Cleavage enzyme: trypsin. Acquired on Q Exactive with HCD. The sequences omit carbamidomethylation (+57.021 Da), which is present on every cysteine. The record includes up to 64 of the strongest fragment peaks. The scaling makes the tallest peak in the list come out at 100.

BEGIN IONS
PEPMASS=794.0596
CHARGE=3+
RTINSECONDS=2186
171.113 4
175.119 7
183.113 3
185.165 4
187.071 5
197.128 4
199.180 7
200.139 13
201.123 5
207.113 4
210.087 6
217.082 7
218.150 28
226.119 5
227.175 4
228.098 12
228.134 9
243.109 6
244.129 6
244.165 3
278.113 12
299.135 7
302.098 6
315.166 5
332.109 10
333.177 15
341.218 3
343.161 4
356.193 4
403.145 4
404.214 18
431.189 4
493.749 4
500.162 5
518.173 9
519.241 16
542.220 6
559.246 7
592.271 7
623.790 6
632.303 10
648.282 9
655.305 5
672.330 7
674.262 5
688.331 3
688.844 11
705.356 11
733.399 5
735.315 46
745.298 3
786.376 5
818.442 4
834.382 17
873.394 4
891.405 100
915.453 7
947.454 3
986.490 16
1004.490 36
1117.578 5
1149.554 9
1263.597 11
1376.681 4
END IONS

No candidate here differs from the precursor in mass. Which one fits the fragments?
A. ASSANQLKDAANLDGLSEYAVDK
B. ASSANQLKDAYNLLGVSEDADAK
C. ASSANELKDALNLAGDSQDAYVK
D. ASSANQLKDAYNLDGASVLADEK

Answer: B, ASSANQLKDAYNLLGVSEDADAK. The number of matched b and y ions is 6 for A, 21 for B, 1 for C and 13 for D.

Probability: 99%
Fragment matches:
* 891.41 = y9
* 735.32 = y7
* 1004.49 = y10
* 218.15 = y2
* 404.21 = y4
* 834.38 = y8
* 986.49 = b10
* 519.24 = y5
* 333.18 = y3
* 200.14 = y2-H2O
* 278.11 = int. YN
* 228.10 = b3-H2O
* 688.84 = b13 2+
* 1263.60 = b12
* 632.30 = b12 2+
* 332.11 = int. SED
* 228.13 = int. NL
* 1149.55 = b11
* 648.28 = y6
* 915.45 = b9
* 672.33 = b7
* 299.14 = b4-H2O
* 559.25 = b6
* 199.18 = int. LL-CO
* 217.08 = int. SE
* 542.22 = b6-NH3
* 243.11 = int. NQ
* 244.13 = int. KD
* 623.79 = b12-NH3 2+
* 302.10 = int. DAD
* 187.07 = int. DA
* 1117.58 = y11
* 315.17 = y3-H2O
* 201.12 = y2-NH3
* 655.31 = b7-NH3
* 873.39 = y9-H2O
* 171.11 = int. LG
* 1376.68 = b13
* 356.19 = int. NQL
* 431.19 = b5
* 403.15 = int. SEDA
* 227.18 = int. LL
* 493.75 = b10 2+
* 341.22 = int. NLL